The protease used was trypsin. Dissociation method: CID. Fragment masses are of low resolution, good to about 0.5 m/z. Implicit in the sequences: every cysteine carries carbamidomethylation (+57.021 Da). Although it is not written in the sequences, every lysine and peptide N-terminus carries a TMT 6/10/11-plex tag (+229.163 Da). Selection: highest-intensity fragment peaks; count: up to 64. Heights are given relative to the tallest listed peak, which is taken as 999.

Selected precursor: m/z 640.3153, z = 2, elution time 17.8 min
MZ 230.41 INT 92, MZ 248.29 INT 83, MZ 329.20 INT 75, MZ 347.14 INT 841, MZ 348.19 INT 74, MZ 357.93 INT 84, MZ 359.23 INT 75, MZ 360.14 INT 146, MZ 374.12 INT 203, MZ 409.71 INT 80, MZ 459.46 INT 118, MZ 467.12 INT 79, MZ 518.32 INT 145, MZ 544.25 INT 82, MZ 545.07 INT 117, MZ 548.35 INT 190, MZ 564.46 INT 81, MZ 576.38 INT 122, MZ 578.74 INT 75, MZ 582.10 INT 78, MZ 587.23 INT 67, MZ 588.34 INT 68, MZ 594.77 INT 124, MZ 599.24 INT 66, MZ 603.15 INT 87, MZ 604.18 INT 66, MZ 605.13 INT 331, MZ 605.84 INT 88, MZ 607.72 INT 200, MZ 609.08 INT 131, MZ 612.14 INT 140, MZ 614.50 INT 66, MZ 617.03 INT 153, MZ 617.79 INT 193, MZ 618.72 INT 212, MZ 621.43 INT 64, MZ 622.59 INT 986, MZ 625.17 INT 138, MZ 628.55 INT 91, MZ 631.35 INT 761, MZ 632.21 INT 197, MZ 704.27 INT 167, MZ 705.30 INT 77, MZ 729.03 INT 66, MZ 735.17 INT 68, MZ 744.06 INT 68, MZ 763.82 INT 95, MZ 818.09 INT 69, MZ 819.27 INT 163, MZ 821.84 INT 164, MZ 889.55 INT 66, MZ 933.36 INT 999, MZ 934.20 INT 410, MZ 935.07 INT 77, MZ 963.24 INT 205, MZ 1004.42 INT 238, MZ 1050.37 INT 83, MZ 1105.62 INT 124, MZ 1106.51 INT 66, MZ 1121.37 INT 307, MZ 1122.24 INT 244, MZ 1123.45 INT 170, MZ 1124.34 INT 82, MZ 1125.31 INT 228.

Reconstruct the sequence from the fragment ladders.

For precursor m/z 640.3153 and charge 2+: neutral mass 1278.616 Da.

y fragments, read from the C-terminus, starting with one water and one proton (19.018):
y ion 347.14: +328.12 = residues left unassigned
y ion 819.27: +472.13 = tentatively D + K(+229.16), order unknown
y ion 963.24: +143.97 = tentatively G + S, order unknown
The gap from the last y ion to the whole peptide (MH+) is 316.38, which corresponds to S with the terminal +229.16

Take a proton (1.007) as the start and read the b series from the N-terminus:
b2 374.12: +373.11 = tentatively G + S, after taking off the terminal +229.16, order unknown
b4 518.32: +144.20 = tentatively G + S, order unknown
b5 704.27: +185.95 = W
b7 933.36: +229.09 = tentatively D + N, or Q + T, order unknown
b8 1004.42: +71.06 = A
From the last b ion to the whole peptide (MH+ - H2O): 257.19 = tentatively A + W, or C(+57.02) + P, or E + Q, or R + T, order unknown

Joining the ladders at b 374.12 and y 963.24: 56.73 = G
Joining the ladders at b 374.12 and y 819.27: 87.24 = S
Joining the ladders at b 518.32 and y 819.27: 56.96 = G

Combined: SGSGW[229.09 Da]A[257.19 Da]. These steps give only the mass of each gap.

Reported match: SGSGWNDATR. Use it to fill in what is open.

229.09 Da is ND, whose residues add up to 229.070.
257.19 Da is TR, whose residues add up to 257.149.
The peptide's calculated mass is 1278.616 Da.

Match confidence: high
Fragment ions: 329.20 [y3-H2O], 347.14 [y3], 374.12 [b2], 518.32 [b4], 631.35 [precursor-H2O^2+], 704.27 [b5], 705.30 [b5 13C], 819.27 [y7], 933.36 [b7], 934.20 [b7 13C], 963.24 [y9], 1004.42 [b8]